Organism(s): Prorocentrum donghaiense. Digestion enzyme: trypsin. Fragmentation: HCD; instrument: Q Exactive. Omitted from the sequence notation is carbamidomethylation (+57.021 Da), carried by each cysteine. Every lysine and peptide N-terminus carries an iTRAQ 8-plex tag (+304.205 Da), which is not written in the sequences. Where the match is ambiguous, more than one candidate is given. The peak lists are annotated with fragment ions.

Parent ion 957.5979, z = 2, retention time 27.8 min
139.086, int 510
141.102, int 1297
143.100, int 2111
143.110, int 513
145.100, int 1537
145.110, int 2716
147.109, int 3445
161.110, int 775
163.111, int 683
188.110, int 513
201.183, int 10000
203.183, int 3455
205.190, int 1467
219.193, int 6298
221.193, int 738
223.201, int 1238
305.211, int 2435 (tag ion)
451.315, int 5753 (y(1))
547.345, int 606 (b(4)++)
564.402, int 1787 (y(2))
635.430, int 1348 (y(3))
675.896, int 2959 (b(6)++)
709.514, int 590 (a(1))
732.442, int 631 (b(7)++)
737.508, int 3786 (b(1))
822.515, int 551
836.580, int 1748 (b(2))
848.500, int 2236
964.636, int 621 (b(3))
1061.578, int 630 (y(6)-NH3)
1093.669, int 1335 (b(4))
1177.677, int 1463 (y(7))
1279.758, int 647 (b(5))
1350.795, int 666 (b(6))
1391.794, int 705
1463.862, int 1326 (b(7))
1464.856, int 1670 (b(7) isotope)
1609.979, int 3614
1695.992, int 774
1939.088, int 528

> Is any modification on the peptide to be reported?
No modification to report.

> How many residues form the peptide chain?
8 residues long.

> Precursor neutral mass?
1913.181 Da, where the mass equals 2 times (m/z − 1.00728).

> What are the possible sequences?
KVQEWAIK, confident

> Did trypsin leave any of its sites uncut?
1 skipped, after K1.

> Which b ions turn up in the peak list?
b1, b2, b3, b4, b5, b6 and b7.

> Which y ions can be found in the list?
y1, y2, y3 and y7.

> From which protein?
Uncharacterized protein (PCOR1329_LOCUS3158, A0ABN9PMM6, Prorocentrum cordatum), residues 74 to 81.